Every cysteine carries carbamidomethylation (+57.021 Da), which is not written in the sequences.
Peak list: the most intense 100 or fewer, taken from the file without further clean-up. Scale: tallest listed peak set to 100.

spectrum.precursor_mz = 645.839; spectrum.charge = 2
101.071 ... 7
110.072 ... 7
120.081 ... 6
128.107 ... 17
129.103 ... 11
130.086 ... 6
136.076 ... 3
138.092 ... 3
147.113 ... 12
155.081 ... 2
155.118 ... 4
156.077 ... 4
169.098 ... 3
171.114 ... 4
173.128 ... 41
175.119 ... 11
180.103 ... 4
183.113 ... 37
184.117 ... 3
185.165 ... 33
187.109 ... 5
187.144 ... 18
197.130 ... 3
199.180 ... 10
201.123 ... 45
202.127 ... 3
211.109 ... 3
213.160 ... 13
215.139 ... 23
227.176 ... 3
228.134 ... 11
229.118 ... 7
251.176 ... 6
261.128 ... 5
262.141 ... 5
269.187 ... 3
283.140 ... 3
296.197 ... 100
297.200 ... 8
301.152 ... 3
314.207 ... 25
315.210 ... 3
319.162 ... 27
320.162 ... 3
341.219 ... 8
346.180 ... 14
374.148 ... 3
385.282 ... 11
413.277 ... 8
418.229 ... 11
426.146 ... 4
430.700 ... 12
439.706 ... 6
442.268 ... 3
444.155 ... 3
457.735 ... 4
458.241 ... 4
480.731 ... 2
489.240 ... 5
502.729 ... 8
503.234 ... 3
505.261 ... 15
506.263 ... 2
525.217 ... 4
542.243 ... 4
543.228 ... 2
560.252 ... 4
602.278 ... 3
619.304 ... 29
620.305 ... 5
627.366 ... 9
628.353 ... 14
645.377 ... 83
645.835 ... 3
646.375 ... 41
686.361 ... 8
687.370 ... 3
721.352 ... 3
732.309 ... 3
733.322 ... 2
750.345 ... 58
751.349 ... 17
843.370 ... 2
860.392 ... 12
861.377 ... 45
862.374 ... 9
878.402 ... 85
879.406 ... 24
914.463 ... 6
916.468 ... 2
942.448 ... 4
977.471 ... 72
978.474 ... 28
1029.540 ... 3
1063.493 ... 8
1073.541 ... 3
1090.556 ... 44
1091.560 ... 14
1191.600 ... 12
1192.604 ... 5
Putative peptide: VTLVQMNSVGDK 0.99
Theoretical neutral mass: 1289.6649 Da | Cleavages seen: 11 of 11 | From protein: Carbon-nitrogen hydrolase family protein (EHO51_00815, A0A3G8M0C4) | Residues: 3-14 | Neutral mass: 1289.663 Da | Residues the ladder does not order: none
Explained peaks: imm. Q 101.071 | y1-H2O 129.103 | y1-NH3 130.086 | y1 147.113 | internal SV-H2O 169.098 | a2 173.128 | b2-H2O 183.113 | b2-H2O M+1 184.117 | internal LV-CO 185.165 | internal SV 187.109 | internal TL-CO 187.144 | internal TL-H2O 197.130 | b2 201.123 | b2 M+1 202.127 | internal LV 213.160 | internal TL 215.139 | internal VQ 228.134 | y2 262.141 | b3-H2O 296.197 | b3-H2O M+1 297.200 | y3-H2O 301.152 | b3 314.207 | b3 M+1 315.210 | y3 319.162 | y3 M+1 320.162 | internal LVQ 341.219 | internal QMN 374.148 | a4 385.282 | b4 413.277 | y4 418.229 | y8-H2O++ 430.700 | y8++ 439.706 | internal TLVQ 442.268 | y9-NH3++ 480.731 | y9++ 489.240 | y5 505.261 | y5 M+1 506.263 | y6-NH3 602.278 | y6 619.304 | y6 M+1 620.305 | parent++ 645.835 | y7-NH3 733.322 | y7 750.345 | y7 M+1 751.349 | y8-H2O 860.392 | y8-NH3 861.377 | y8-NH3 M+1 862.374 | y8 878.402 | y8 M+1 879.406 | y9 977.471 | y9 M+1 978.474 | b10 1029.540 | y10 1090.556 | y10 M+1 1091.560 | y11 1191.600 | y11 M+1 1192.604

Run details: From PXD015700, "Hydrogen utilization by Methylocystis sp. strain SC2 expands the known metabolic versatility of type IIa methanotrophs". organism=Methylocystis hydrogenophila. Conditions of this sample: strain: SC2; material: cells. Enzyme used for proteolysis: trypsin. Data were collected on Q Exactive.